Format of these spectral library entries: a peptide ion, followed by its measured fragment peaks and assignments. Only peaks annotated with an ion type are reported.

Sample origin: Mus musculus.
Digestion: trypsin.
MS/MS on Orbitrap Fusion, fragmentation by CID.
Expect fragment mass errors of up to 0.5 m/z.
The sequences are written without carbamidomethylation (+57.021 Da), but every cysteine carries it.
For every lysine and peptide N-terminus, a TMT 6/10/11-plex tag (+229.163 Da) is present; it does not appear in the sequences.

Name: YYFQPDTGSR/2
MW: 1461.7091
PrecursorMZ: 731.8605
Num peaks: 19
365.3 5 a(1)+
393.4 10 b(1)+
402.4 5 y(4)-H2O+
420.3 84 y(4)+
421.2 2 y(4)+ isotope
556.3 13 b(2)+
615.4 3 y(6)-NH3+
632.3 9 y(6)+
703.5 9 b(3)+
723.1 35 parent-H2O++
803.6 3 a(4)+
831.5 38 b(4)+
832.5 2 b(4)+ isotope
907.5 10 y(8)+
1043.6 100 b(6)+
1044.4 5 b(6)+ isotope
1070.6 15 y(9)+
1144.8 4 b(7)+
1288.8 6 b(9)+
Certainty: 99%

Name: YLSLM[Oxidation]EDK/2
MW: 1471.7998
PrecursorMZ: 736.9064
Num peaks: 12
376.4 100 y(1)+
393.3 39 b(1)+
491.4 11 y(2)+
506.5 30 b(2)+
620.5 14 y(3)+
706.6 27 b(4)+
728.0 59 parent-H2O++
853.6 13 b(5)+
967.7 28 y(6)+
1080.8 23 y(7)+
1097.7 77 b(7)+
1098.7 11 b(7)+ isotope
Certainty: 99%

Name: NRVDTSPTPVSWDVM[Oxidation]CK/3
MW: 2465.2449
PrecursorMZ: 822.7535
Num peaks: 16
357.7 32 b(4)++
376.4 19 y(1)+
536.5 42 y(2)+
586.0 18 y(7)++
648.9 22 b(10)++
683.6 100 y(3)+
782.6 56 y(4)+
843.1 89 b(13)++
884.7 20 b(6)-H2O+
892.7 36 b(14)++
897.6 32 y(5)+
902.8 31 b(6)+
1083.7 30 y(6)+
1100.7 53 b(8)+
1170.8 25 y(7)+
1753.1 27 y(13)+
Certainty: 99%